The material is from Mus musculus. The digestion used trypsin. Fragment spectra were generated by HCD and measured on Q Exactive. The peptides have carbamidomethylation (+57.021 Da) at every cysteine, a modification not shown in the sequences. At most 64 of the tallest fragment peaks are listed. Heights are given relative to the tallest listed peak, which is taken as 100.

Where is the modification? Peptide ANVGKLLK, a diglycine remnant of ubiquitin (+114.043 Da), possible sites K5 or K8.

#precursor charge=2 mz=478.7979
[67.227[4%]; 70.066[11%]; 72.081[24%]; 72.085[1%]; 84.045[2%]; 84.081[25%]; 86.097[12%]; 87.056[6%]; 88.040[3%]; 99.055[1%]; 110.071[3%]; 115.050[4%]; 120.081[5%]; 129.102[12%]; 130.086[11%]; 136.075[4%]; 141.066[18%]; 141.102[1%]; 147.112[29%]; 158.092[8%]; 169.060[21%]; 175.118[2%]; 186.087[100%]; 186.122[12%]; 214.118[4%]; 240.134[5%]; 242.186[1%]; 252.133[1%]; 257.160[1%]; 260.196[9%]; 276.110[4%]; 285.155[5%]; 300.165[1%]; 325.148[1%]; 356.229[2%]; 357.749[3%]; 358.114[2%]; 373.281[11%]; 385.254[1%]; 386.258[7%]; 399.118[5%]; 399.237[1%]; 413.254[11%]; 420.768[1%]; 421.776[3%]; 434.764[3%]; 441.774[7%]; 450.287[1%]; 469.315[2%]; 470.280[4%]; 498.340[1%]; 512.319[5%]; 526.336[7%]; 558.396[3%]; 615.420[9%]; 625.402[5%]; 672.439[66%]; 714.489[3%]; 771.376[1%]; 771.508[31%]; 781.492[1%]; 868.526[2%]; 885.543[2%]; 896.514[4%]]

The peptide is ANVGK(gg)LLK, with the modification on K5. Placement on K5 fits y1 at 147.112, y2 at 260.196 and y3 at 373.281; placement on K8 does not.

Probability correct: 0.99
Ions assigned: 147.112 y1, 260.196 y2, 373.281 y3, 615.420 y4, 672.439 y5, 771.508 y6, 386.258 y6²⁺, 885.543 y7, 186.087 b2, 285.155 b3, 129.102 y1-H2O, 130.086 y1-NH3, 242.186 y2-H2O, 868.526 y7-NH3, 434.764 y7-NH3²⁺, 169.060 b2-NH3, 325.148 b4-NH3, 158.092 a2, 257.160 a3, 470.280 precursor-NH3²⁺, 186.122 int. NV-CO, 214.118 int. NV, 300.165 int. GK(gg), 356.229 int. K(gg)L, 399.237 int. VGK(gg), 469.315 int. K(gg)LL, 512.319 int. VGK(gg)L, 526.336 int. GK(gg)LL, 72.081 Imm-V, 84.081 Imm-K-NH3, 86.097 Imm-L/I, 87.056 Imm-N